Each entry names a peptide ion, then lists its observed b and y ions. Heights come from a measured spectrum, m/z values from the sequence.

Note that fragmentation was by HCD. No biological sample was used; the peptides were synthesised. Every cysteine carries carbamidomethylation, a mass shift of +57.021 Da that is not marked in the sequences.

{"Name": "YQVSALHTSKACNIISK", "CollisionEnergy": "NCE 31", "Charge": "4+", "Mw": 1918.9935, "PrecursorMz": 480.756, "peaks": {"147.113": [73.4, "y1"], "234.145": [76.6, "y2"], "292.129": [71.9, "b2"], "347.229": [25.0, "y3"], "391.198": [9.4, "b3"], "420.224": [31.2, "y11(3+)"], "457.919": [12.5, "y12(3+)"], "467.263": [7.8, "y8(2+)"], "481.598": [34.4, "y13(3+)"], "510.608": [68.8, "y14(3+)"], "510.779": [9.4, "y9(2+)"], "543.631": [62.5, "y15(3+)"], "558.296": [7.8, "b10(2+)"], "561.303": [60.9, "y10(2+)"], "629.832": [100.0, "y11(2+)"], "662.351": [7.8, "b6"], "686.374": [51.6, "y12(2+)"], "721.893": [32.8, "y13(2+)"], "730.851": [6.2, "b13(2+)"], "734.387": [21.9, "y6"], "765.409": [98.4, "y14(2+)"], "805.424": [21.9, "y7"], "933.519": [9.4, "y8"], "1020.551": [17.2, "y9"], "1121.598": [10.9, "y10"]}}

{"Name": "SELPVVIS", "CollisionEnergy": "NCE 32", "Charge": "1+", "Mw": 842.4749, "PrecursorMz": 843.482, "peaks": {"217.082": [78.0, "b2"], "318.202": [18.0, "y3"], "330.166": [90.0, "b3"], "427.219": [64.0, "b4"], "514.324": [88.0, "y5"], "526.287": [76.0, "b5"], "625.356": [100.0, "b6"], "627.408": [9.0, "y6"], "738.440": [20.0, "b7"]}}

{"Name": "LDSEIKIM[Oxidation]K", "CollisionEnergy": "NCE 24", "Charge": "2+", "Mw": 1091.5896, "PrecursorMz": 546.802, "peaks": {"147.113": [15.0, "y1"], "229.118": [35.0, "b2"], "294.148": [7.0, "y2"], "316.150": [8.0, "b3"], "407.232": [10.0, "y3"], "432.747": [100.0, "y7(2+)"], "445.193": [15.0, "b4"], "490.260": [44.0, "y8(2+)"], "535.327": [21.0, "y4"], "558.277": [5.0, "b5"], "648.411": [25.0, "y5"], "777.454": [10.0, "y6"], "799.456": [7.0, "b7"], "864.486": [53.0, "y7"], "946.491": [12.0, "b8"], "979.513": [23.0, "y8"]}}

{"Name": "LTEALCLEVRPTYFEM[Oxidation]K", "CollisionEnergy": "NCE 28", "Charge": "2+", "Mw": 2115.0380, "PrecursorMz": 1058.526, "peaks": {"147.113": [22.4, "y1"], "215.139": [32.8, "b2"], "294.148": [100.0, "y2"], "344.182": [26.9, "b3"], "415.219": [92.5, "b4"], "423.191": [31.3, "y3"], "528.303": [31.3, "b5"], "570.259": [31.3, "y4"], "688.333": [32.8, "b6"], "733.323": [19.4, "y5"], "794.879": [20.9, "y12(2+)"], "801.417": [14.9, "b7"], "851.421": [23.9, "y13(2+)"], "886.939": [43.3, "y14(2+)"], "911.956": [13.4, "b15(2+)"], "930.460": [11.9, "b8"], "931.423": [56.7, "y7"], "951.460": [53.7, "y15(2+)"], "985.474": [11.9, "b16(2+)"], "1001.984": [17.9, "y16(2+)"], "1029.529": [11.9, "b9"], "1087.524": [47.8, "y8"], "1185.630": [77.6, "b10"], "1186.593": [76.1, "y9"], "1315.635": [55.2, "y10"], "1383.730": [17.9, "b12"], "1428.719": [29.9, "y11"], "1546.793": [31.3, "b13"], "1588.750": [59.7, "y12"], "1693.862": [28.4, "b14"], "1701.834": [23.9, "y13"], "1772.871": [9.0, "y14"], "1822.904": [56.7, "b15"]}}

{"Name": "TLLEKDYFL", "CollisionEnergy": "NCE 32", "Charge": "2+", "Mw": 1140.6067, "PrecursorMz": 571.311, "peaks": {"132.102": [42.0, "y1"], "215.139": [100.0, "b2"], "279.170": [22.0, "y2"], "328.223": [9.0, "b3"], "457.266": [5.0, "b4"], "585.361": [3.0, "b5"], "685.356": [33.0, "y5"], "700.388": [19.0, "b6"], "814.398": [33.0, "y6"], "863.451": [33.0, "b7"], "927.482": [69.0, "y7"], "1010.519": [8.0, "b8"], "1040.566": [3.0, "y8"]}}

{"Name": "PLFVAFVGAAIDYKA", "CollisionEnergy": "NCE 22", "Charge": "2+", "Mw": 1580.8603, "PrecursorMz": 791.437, "peaks": {"211.144": [68.0, "b2"], "218.150": [28.0, "y2"], "358.213": [67.0, "b3"], "381.213": [33.0, "y3"], "457.281": [61.0, "b4"], "496.240": [31.0, "y4"], "528.318": [61.0, "b5"], "609.324": [20.0, "y5"], "675.386": [100.0, "b6"], "680.361": [24.0, "y6"], "746.914": [87.0, "b14(2+)"], "751.398": [20.0, "y7"], "774.455": [53.0, "b7"], "808.420": [92.0, "y8"], "831.476": [14.0, "b8"], "902.513": [13.0, "b9"], "907.488": [40.0, "y9"], "973.551": [21.0, "b10"], "1054.557": [68.0, "y10"], "1086.635": [16.0, "b11"], "1125.594": [70.0, "y11"], "1201.662": [16.0, "b12"], "1224.662": [28.0, "y12"], "1364.725": [12.0, "b13"], "1371.731": [40.0, "y13"]}}

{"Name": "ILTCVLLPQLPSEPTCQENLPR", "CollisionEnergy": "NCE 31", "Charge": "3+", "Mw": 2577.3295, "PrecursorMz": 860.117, "peaks": {"175.119": [12.0, "y1"], "227.175": [29.0, "b2"], "272.172": [40.0, "y2"], "385.256": [6.0, "y3"], "499.299": [9.0, "y4"], "557.769": [33.0, "y9(2+)"], "587.322": [31.0, "b5"], "628.341": [11.0, "y5"], "700.406": [42.0, "b6"], "714.333": [39.0, "y12(2+)"], "756.400": [11.0, "y6"], "770.875": [9.0, "y13(2+)"], "813.490": [20.0, "b7"], "883.431": [14.0, "y15(2+)"], "916.431": [19.0, "y7"], "1017.478": [12.0, "y8"], "1038.602": [14.0, "b9"], "1114.531": [100.0, "y9"], "1151.686": [7.0, "b10"], "1243.574": [7.0, "y10"], "1330.606": [12.0, "y11"], "1427.658": [73.0, "y12"]}}